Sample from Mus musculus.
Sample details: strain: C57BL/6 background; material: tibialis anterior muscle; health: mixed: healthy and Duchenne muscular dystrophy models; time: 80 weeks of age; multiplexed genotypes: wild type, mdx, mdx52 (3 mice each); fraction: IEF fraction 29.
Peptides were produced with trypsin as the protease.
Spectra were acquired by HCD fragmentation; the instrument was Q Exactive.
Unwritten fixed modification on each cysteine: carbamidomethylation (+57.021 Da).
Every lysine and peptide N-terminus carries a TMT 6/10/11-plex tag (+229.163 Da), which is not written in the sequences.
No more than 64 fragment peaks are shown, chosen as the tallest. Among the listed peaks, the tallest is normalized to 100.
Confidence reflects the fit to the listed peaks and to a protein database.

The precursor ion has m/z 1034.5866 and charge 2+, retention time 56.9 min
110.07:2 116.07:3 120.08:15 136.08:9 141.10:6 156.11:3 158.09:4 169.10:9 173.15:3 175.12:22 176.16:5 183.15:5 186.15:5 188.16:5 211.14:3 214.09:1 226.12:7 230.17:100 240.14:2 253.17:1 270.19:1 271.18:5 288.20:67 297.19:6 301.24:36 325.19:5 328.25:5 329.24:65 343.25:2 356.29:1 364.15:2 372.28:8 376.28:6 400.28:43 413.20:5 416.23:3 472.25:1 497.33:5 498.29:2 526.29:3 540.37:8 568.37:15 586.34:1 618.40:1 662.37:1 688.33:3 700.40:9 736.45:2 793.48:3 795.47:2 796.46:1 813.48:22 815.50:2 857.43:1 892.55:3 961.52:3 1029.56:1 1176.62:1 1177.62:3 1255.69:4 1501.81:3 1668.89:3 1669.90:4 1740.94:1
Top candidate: VAPAPAGVFTDIPISN[+0.9840]IR (confidence 0.99)
Modifications: deamidation on N16
Precursor mass error: +0.9 ppm
Bond coverage: 12 of 17
Protein match: Dihydrolipoyllysine-residue acetyltransferase component of pyruvate dehydrogenase complex, mitochondrial (Dlat, Q8BMF4)
Protein's organism: Mus musculus
Precursor neutral mass: 2067.159 Da
Identified fragments: 120.08 Imm-F; 141.10 internal AP-CO; 158.09 y(1)-NH3; 169.10 internal AP; 175.12 y(1); 183.15 internal IP-CO; 211.14 internal IP; 226.12 internal PAG; 230.17 intact tag; 240.14 internal APA; 270.19 y(2)-H2O; 271.18 y(2)-NH3; 288.20 y(2); 301.24 a(1); 325.19 internal PAGV; 329.24 b(1); 364.15 internal FTD; 372.28 a(2); 400.28 b(2); 413.20 internal PISN[+0.9840]; 472.25 y(4)-H2O; 497.33 b(3); 526.29 internal PISN[+0.9840]I; 540.37 a(4); 568.37 b(4); 700.40 y(6); 736.45 b(6); 793.48 b(7); 795.47 y(7)-H2O; 796.46 y(7)-NH3; 813.48 y(7); 892.55 b(8); 1029.56 y(9); 1176.62 y(10); 1255.69 b(11); 1668.89 y(16); 1669.90 y(16) isotope